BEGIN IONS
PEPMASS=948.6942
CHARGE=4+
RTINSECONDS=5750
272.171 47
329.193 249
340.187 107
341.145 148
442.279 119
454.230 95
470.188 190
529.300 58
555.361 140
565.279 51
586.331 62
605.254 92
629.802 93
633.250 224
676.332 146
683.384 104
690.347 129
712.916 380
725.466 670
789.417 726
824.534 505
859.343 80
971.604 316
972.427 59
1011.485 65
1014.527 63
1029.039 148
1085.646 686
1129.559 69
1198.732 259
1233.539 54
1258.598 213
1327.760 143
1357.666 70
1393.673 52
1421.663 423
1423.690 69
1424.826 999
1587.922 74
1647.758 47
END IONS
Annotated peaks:
ion	m/z
y5	586.331
y6	683.384
Matches:
1) FSWSTAQAILEKEAEDVIWEDSEAEEDPERPGK	60%
Probably co-isolated: VSDKVM(ox)IPQDEYPEINFVGLLIGPR (3+), giving y2 272.171, y3 329.193, y4 442.279, b5 529.300, y5 555.361, b6 676.332, y7 725.466, b7 789.417, y8 824.534, y9 971.604, b9 1014.527, y10 1085.646, b10 1129.559, y11 1198.732, b11 1258.598, b12 1421.663, y13 1424.826, b14 1647.758

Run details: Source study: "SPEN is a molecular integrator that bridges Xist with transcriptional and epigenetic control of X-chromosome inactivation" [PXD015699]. The sample comes from Mus musculus. Enzyme: trypsin. Spectra were recorded on Q Exactive HF-X using HCD fragmentation.